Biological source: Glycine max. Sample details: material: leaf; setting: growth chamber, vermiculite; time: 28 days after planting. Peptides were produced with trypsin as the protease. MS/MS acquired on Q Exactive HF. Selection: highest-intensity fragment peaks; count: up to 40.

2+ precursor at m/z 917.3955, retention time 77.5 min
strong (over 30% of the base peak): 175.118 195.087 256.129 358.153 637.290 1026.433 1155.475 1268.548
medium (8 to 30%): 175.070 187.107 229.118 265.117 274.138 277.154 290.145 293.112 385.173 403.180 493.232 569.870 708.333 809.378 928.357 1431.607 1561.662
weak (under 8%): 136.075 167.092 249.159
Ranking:
1) SSVEYLEGC[+57.0215]TAPSYDR (prob. 0.90)
Theoretical neutral mass: 1832.7887 Da; Explained intensity: 82%; Cleavages seen: 11 of 15; Observed mass: 1832.776 Da; Order not shown by the fragments: G8-C9, P12-Y14
Labelled peaks:
| m/z | ion |
|---|---|
| 1026.433 | y9 |
| 1155.475 | y10 |
| 637.290 | y5 |
| 1268.548 | y11 |
| 256.129 | b3-18 |
| 175.118 | y1 |
| 708.333 | y6 |
| 1431.607 | y12 |
| 809.378 | y7 |
| 403.180 | b4 |
| 274.138 | b3 |
| 229.118 | internal VE |
| 385.173 | b4-18 |
| 293.112 | internal EY |
| 187.107 | internal SV |
| 290.145 | y2 |
| 175.070 | b2 |
| 265.117 | internal EY-28 |
| 277.154 | internal YL |
| 136.075 | Y immonium |
| 249.159 | internal YL-28 |